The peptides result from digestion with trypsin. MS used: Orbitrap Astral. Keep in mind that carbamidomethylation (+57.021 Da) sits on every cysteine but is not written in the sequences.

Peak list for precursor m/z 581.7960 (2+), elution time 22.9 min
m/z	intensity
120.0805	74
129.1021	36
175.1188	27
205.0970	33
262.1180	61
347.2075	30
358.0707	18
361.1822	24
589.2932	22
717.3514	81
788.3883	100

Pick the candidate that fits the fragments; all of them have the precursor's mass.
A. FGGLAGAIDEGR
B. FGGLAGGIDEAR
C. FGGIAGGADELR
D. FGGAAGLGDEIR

Answer: A
Looking at matched b and y ions, we get 7 for A, 5 for B, 5 for C and 4 for D.

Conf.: very strong
Peak labels: 120.08 imm. F, 175.12 y1, 205.10 b2, 262.12 b3, 361.18 y3, 589.29 y5, 717.35 y7, 788.39 y8